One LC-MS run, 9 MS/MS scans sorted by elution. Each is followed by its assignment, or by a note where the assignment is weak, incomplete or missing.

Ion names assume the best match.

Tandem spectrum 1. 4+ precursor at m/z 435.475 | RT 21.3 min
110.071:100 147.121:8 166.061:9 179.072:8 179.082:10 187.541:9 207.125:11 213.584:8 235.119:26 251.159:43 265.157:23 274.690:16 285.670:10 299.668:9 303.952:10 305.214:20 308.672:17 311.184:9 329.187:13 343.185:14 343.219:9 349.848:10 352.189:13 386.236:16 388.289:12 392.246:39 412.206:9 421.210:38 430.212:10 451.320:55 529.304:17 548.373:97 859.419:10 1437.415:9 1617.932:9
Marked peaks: 451.320 (y1), 548.373 (y2), 274.690 (y2 2+), 343.219 (y3 2+), 392.246 (b1), 529.304 (b2), 265.157 (b2 2+), 308.672 (b3 2+), 352.189 (b4 2+), 299.668 (b3-H2O 2+), 343.185 (b4-H2O 2+), 859.419 (b6-H3PO4), 430.212 (b6-H3PO4 2+), 207.125 (internal-PH-CO), 235.119 (internal-PH), 110.071 (imm H), 305.214 (tag ion)
Candidate: (tmtpro)-SHSSSS(ph)PHPK(tmtpro)
Match probability: 0.60
Next best: (tmtpro)-SHSS(ph)SSPHPK(tmtpro) [0.15]; (tmtpro)-SHSSS(ph)SPHPK(tmtpro) [0.15]; (tmtpro)-SHS(ph)SSSPHPK(tmtpro) [0.10]
Protein's organism: Homo sapiens

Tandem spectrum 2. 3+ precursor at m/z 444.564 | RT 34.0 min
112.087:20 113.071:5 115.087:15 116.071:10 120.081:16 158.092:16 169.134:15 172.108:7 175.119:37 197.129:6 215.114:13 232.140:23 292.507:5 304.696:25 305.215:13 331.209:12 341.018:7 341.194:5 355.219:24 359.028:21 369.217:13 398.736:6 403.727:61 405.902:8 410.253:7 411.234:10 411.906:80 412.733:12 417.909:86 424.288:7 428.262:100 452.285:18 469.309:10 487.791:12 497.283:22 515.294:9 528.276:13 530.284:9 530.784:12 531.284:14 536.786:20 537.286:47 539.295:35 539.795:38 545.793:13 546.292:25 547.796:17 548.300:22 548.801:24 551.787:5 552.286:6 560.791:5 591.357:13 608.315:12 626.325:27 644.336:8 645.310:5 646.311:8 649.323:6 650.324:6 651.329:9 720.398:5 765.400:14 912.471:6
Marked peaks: 175.119 (y1), 232.140 (y2), 331.209 (y3), 428.262 (y4), 452.285 (b1), 304.696 (b2 2+), 369.217 (b3 2+), 158.092 (y1-NH3), 215.114 (y2-NH3), 410.253 (y4-H2O), 411.234 (y4-NH3), 497.283 (y5-H3PO4), 626.325 (y6-H3PO4), 591.357 (b2-NH3), 720.398 (b3-NH3), 403.727 (b4-H3PO4 2+), 424.288 (a1), 411.906 (precursor-H3PO4 3+), 169.134 (internal-PV-CO), 197.129 (internal-PV), 112.087 (imm R-NH3), 120.081 (imm F), 305.215 (tag ion)
Candidate: (tmtpro)-FRES(ph)PVGR
Match probability: 0.99
Next best: nothing close
Backbone bonds with an ion: 7 of 7; Protein's organism: Homo sapiens; Termini: one end was not made by the enzyme

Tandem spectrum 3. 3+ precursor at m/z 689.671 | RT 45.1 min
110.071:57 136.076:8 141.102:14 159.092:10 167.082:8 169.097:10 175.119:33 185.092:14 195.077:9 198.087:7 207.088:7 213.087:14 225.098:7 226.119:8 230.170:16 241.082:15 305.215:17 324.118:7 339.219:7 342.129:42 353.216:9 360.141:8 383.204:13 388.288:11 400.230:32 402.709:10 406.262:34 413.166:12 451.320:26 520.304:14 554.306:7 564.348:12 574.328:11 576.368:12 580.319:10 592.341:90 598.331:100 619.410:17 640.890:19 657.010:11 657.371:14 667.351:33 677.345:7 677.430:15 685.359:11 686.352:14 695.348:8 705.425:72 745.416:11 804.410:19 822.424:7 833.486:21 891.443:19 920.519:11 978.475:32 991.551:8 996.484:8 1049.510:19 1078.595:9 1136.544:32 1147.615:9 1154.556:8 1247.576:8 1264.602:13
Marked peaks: 175.119 (y1), 400.230 (y3), 598.331 (y5), 406.262 (b1), 592.341 (b2), 705.425 (b3), 833.486 (b4), 920.519 (b5), 991.551 (b6), 1078.595 (b7), 383.204 (y3-NH3), 580.319 (y5-H2O), 667.351 (y6-H3PO4), 804.410 (y7-H3PO4), 402.709 (y7-H3PO4 2+), 891.443 (y8-H3PO4), 978.475 (y9-H3PO4), 1049.510 (y10-H3PO4), 1136.544 (y11-H3PO4), 1264.602 (y12-H3PO4), 574.328 (b2-H2O), 1147.615 (b8-H2O), 686.352 (b10-H3PO4 2+), 564.348 (a2), 677.430 (a3), 657.010 (precursor-H3PO4 3+), 207.088 (internal-SH-H2O), 225.098 (internal-SH), 226.119 (internal-PQ), 110.071 (imm H), 159.092 (imm W), 305.215 (tag ion)
Candidate: (tmtpro)-TWLQSASSHS(ph)PTPQR
Match probability: 0.95
Next best: (tmtpro)-TWLQSASS(ph)HSPTPQR [0.05]
Backbone bonds with an ion: 10 of 14; Protein's organism: Homo sapiens; Termini: one end was not made by the enzyme

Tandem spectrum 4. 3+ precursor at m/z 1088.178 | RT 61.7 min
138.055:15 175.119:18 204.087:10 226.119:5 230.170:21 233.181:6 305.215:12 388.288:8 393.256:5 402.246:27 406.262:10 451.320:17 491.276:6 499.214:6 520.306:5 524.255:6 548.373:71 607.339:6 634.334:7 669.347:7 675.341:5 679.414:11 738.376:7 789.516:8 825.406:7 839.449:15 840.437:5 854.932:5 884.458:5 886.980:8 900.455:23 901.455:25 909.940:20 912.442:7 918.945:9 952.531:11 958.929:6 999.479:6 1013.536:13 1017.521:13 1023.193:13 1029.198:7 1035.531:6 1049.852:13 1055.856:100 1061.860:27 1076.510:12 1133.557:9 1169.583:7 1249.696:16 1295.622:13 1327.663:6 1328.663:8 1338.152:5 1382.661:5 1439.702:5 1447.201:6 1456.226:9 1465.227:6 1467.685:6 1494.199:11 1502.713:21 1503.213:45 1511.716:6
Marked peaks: 175.119 (y1), 402.246 (y3), 675.341 (y6), 900.455 (y8), 1013.536 (y9), 1327.663 (y12), 491.276 (b2), 634.334 (b8 2+), 918.945 (b13-H3PO4 2+), 958.929 (b13-H2O 2+), 305.215 (tag ion), 901.455 (y8 13C), 1328.663 (y12 13C)
Candidate: (tmtpro)-GEYQESLRS(ph)LEEEGQELPQSADVQR via the M+1 peak
Match probability: 0.40
Next best: (tmtpro)-GEYQ(deam)ESLRS(ph)LEEEGQELPQSADVQR [0.25]; (tmtpro)-GEYQES(ph)LRSLEEEGQELPQSADVQR via the M+1 peak [0.10]; (tmtpro)-GEY(ph)QESLRSLEEEGQELPQSADVQR via the M+1 peak [0.10]
Protein's organism: Homo sapiens

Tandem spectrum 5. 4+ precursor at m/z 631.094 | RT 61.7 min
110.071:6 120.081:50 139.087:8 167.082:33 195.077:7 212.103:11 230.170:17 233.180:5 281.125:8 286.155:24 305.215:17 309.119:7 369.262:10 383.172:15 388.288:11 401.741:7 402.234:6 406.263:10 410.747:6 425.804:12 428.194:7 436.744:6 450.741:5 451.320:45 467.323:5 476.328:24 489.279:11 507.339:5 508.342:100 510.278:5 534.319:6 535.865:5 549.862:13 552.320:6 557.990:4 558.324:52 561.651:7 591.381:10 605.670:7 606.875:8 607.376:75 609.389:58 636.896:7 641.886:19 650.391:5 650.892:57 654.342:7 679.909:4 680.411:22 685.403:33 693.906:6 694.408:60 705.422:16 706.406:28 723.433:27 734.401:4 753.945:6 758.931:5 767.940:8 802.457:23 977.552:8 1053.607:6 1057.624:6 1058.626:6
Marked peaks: 451.320 (y1), 508.342 (y2), 609.389 (y3), 723.433 (y4), 410.747 (y5 2+), 369.262 (b1 2+), 425.804 (b2 2+), 476.328 (b3 2+), 549.862 (b4 2+), 607.376 (b5 2+), 650.892 (b6 2+), 694.408 (b7 2+), 767.940 (b8 2+), 591.381 (y3-H2O), 705.422 (y4-H2O), 706.406 (y4-NH3), 401.741 (y5-H2O 2+), 402.234 (y5-NH3 2+), 467.323 (b3-H2O 2+), 641.886 (b6-H2O 2+), 685.403 (b7-H2O 2+), 758.931 (b8-H2O 2+), 802.457 (b9-H3PO4 2+), 212.103 (internal-PN), 120.081 (imm F), 305.215 (tag ion)
Candidate: (tmtpro)-K(tmtpro)LTFDSSFS(ph)PNTGK(tmtpro)
Match probability: 0.60
Next best: (tmtpro)-K(tmtpro)LTFDS(ph)SFSPNTGK(tmtpro) [0.25]; (tmtpro)-K(tmtpro)LTFDSS(ph)FSPNTGK(tmtpro) [0.15]
Protein's organism: Homo sapiens

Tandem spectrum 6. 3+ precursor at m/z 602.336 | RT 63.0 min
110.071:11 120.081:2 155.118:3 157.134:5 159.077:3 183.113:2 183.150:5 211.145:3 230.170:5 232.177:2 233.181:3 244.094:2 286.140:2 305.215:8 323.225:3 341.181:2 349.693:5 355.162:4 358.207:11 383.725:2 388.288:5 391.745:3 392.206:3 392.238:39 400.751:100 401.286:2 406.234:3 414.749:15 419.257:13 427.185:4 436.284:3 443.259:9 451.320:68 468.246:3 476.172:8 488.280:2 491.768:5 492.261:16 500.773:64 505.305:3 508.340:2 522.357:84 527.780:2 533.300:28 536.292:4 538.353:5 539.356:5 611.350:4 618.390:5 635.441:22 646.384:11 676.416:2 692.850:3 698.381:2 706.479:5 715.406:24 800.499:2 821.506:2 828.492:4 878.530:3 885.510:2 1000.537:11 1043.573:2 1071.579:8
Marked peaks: 451.320 (y1), 522.357 (y2), 635.441 (y3), 706.479 (y4), 821.506 (y5), 878.530 (y6), 419.257 (b1), 533.300 (b2), 646.384 (b3), 715.406 (b4-H3PO4), 828.492 (b5-H3PO4), 885.510 (b6-H3PO4), 1000.537 (b7-H3PO4), 1071.579 (b8-H3PO4), 505.305 (a2), 618.390 (a3), 244.094 (internal-GDA), 286.140 (internal-LGD), 305.215 (tag ion)
Candidate: (tmtpro)-NNLS(ph)LGDALAK(tmtpro) via the M+1 peak
Match probability: 0.99
Next best: nothing close
Backbone bonds with an ion: 9 of 10; Protein's organism: Homo sapiens

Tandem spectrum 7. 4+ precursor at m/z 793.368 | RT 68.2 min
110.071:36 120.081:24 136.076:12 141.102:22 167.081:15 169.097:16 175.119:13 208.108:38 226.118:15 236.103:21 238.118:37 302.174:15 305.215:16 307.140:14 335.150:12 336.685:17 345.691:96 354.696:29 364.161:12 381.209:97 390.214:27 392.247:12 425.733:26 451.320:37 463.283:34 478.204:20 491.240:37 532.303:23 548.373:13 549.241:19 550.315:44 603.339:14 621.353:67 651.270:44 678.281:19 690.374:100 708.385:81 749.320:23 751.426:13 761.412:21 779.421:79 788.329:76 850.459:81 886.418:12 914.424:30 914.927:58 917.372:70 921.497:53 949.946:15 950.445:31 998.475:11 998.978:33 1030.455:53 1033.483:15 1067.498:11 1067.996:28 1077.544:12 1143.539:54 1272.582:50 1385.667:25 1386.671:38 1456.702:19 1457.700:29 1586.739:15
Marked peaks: 175.119 (y1), 335.150 (y2), 491.240 (y4), 651.270 (y5), 788.329 (y6), 917.372 (y7), 1030.455 (y8), 1143.539 (y9), 1385.667 (y11), 1456.702 (y12), 914.424 (y17 2+), 949.946 (y18 2+), 998.475 (y19 2+), 392.247 (b1), 463.283 (b2), 550.315 (b3), 621.353 (b4), 708.385 (b5), 779.421 (b6), 850.459 (b7), 921.497 (b8), 1272.582 (b11), 532.303 (b3-H2O), 603.339 (b4-H2O), 690.374 (b5-H2O), 761.412 (b6-H2O), 1077.544 (b10-H3PO4), 751.426 (a6), 141.102 (internal-PA-CO), 169.097 (internal-PA), 226.118 (internal-PAG), 110.071 (imm H), 305.215 (tag ion), 914.927 (y17 2+ 13C), 950.445 (y18 2+ 13C), 1386.671 (y11 13C), 1457.700 (y12 13C)
Candidate: (tmtpro)-SASASAAASS(ph)PAGGGAEALELLEHC(cam)GVC(cam)R
Match probability: 0.85
Next best: (tmtpro)-SASASAAAS(ph)SPAGGGAEALELLEHC(cam)GVC(cam)R [0.10]
Backbone bonds with an ion: 21 of 28; Protein's organism: Homo sapiens; Termini: one end was not made by the enzyme

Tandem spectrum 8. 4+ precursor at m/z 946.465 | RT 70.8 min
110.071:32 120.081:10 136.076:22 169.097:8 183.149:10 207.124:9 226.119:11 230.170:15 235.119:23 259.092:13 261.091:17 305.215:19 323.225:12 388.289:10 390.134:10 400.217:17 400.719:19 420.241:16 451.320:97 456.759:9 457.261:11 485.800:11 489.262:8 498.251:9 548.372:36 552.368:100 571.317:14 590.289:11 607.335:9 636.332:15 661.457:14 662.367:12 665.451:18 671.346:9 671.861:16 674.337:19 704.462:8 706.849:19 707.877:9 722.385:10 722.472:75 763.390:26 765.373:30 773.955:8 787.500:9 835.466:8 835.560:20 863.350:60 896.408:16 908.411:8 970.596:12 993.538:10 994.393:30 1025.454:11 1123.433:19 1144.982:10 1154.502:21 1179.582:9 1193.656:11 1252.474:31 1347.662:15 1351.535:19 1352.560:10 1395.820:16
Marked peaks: 451.320 (y1), 552.368 (y2), 665.451 (y3), 722.472 (y4), 835.560 (y5), 1395.820 (y10), 420.241 (b1), 863.350 (b4), 994.393 (b5), 1123.433 (b6), 1252.474 (b7), 1351.535 (b8), 704.462 (y4-H2O), 489.262 (b2-H3PO4), 636.332 (b3-H3PO4), 765.373 (b4-H3PO4), 896.408 (b5-H3PO4), 1025.454 (b6-H3PO4), 1154.502 (b7-H3PO4), 169.097 (internal-AP), 207.124 (internal-PH-CO), 235.119 (internal-PH), 259.092 (internal-EE), 261.091 (internal-EM), 390.134 (internal-EME), 110.071 (imm H), 120.081 (imm F), 136.076 (imm Y), 305.215 (tag ion)
Candidate: (tmtpro)-DS(ph)FEMEEVQSTEGEAPHVPATYQLGLTK(tmtpro) via the M+1 peak
Match probability: 0.98
Next best: nothing close
Backbone bonds with an ion: 12 of 27; Protein's organism: Homo sapiens

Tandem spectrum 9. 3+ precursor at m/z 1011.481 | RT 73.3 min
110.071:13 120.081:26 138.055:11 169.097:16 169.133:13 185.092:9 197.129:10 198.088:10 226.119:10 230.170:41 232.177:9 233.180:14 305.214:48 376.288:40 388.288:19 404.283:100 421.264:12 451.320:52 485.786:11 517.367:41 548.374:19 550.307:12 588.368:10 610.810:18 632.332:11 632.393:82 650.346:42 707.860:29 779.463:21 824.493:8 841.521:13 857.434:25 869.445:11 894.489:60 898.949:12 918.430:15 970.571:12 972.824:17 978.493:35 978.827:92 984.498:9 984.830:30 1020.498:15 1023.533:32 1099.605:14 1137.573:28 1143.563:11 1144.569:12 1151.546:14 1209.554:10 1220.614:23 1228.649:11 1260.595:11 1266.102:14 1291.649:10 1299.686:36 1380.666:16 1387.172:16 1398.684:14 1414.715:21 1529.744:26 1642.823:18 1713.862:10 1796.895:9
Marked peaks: 451.320 (y1), 841.521 (y4), 421.264 (y4 2+), 970.571 (y5), 485.786 (y5 2+), 1099.605 (y6), 550.307 (y6 2+), 1228.649 (y7), 1299.686 (y8), 650.346 (y8 2+), 1414.715 (y9), 707.860 (y9 2+), 1529.744 (y10), 1642.823 (y11), 1713.862 (y12), 857.434 (y12 2+), 404.283 (b1), 517.367 (b2), 632.393 (b3), 779.463 (b4), 894.489 (b5), 1023.533 (b6), 1137.573 (b7), 824.493 (y4-NH3), 1796.895 (y13-H3PO4), 898.949 (y13-H3PO4 2+), 1020.498 (y15-H3PO4 2+), 1151.546 (y17-H3PO4 2+), 1220.614 (b8-H3PO4), 1291.649 (b9-H3PO4), 376.288 (a1), 978.493 (precursor-H3PO4 3+), 120.081 (imm F), 305.214 (tag ion), 978.827 (precursor-H3PO4 3+ 13C)
Candidate: (tmtpro)-VIDFDENT(ph)ALDDAEEESFRK(tmtpro) via the M+1 peak
Match probability: 0.90
Next best: nothing close
Backbone bonds with an ion: 17 of 19; Protein's organism: Homo sapiens

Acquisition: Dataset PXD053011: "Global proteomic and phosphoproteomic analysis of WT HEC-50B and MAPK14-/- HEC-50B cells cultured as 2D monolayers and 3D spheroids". This sample is of Homo sapiens origin. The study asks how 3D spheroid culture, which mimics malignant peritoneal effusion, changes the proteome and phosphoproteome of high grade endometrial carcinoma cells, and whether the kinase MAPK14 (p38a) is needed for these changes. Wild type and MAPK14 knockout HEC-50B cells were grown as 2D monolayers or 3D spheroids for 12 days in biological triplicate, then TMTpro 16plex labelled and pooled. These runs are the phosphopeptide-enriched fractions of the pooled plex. Sample details: strain: HEC-50B; material: cells; time: 12 days culture; extract: phosphopeptides (Fe-NTA enrichment); mixed conditions: wild type and MAPK14 knockout, 2D monolayer and 3D spheroid; fraction: 2. Proteolysis was carried out with trypsin. Measured on Orbitrap Exploris 480 (HCD).